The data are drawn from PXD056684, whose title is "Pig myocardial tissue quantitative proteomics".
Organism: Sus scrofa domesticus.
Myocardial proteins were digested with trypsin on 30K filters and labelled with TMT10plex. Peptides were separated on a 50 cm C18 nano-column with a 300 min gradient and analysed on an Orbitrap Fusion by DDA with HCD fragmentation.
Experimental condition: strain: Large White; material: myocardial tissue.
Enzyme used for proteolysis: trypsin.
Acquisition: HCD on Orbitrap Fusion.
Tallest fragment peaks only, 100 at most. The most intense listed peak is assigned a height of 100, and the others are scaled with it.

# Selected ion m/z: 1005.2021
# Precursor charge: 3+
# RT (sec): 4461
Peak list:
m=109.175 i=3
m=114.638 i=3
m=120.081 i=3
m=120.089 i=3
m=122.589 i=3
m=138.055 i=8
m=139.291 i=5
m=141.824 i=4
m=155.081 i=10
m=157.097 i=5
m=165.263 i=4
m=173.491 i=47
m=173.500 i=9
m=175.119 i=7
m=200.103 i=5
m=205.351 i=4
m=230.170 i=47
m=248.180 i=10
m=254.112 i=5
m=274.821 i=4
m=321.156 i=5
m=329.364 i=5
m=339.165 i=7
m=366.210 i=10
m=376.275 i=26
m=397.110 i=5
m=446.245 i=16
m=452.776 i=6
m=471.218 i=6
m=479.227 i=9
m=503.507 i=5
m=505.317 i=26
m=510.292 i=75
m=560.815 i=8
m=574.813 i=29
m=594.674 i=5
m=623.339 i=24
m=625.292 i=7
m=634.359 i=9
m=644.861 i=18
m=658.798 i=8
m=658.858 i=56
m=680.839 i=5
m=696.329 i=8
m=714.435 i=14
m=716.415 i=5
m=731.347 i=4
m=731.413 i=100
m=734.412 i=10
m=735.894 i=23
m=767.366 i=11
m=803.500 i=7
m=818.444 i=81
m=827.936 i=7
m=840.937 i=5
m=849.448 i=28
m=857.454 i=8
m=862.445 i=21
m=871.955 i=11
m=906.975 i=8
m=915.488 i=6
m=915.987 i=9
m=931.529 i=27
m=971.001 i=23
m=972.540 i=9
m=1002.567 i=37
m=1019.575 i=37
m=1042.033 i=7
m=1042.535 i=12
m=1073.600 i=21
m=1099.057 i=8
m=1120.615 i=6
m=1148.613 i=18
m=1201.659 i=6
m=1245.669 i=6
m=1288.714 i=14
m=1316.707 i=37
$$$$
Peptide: [+229.1629]-TDK[+229.1629]TDEPAPGPSSAQAALSPEEK[+229.1629] - confident
Modified residues: a TMT 6/10/11-plex tag on the N-terminus, a TMT 6/10/11-plex tag on K3 and a TMT 6/10/11-plex tag on K23; Formula: C121[13C]12H216N29[15N]3O46; Mass error: -0.5 ppm; Share of listed intensity explained: 74%; Neutral mass: 3012.584 Da
Matched peaks:
| m/z | ion |
|---|---|
| 376.275 | y1+ |
| 505.317 | y2+ |
| 634.359 | y3+ |
| 731.413 | y4+ |
| 366.210 | y4++ |
| 818.444 | y5+ |
| 931.529 | y6+ |
| 1002.567 | y7+ |
| 1073.600 | y8+ |
| 1201.659 | y9+ |
| 849.448 | y15++ |
| 446.245 | b2+ |
| 803.500 | b3+ |
| 452.776 | b4++ |
| 1019.575 | b5+ |
| 510.292 | b5++ |
| 1148.613 | b6+ |
| 574.813 | b6++ |
| 1245.669 | b7+ |
| 623.339 | b7++ |
| 1316.707 | b8+ |
| 658.858 | b8++ |
| 735.894 | b10++ |
| 827.936 | b12++ |
| 906.975 | b14++ |
| 971.001 | b15++ |
| 1042.033 | b17++ |
| 840.937 | y15-NH3++ |
| 862.445 | b13-H2O++ |
| 1120.615 | a6+ |
| 1288.714 | a8+ |
| 155.081 | int(PG) |
| 200.103 | int(AQ) |
| 339.165 | int(PGPS) |
| 471.218 | int(PSSAQ) |
| 230.170 | cleaved tag |
| 1042.535 | b17++ isotope |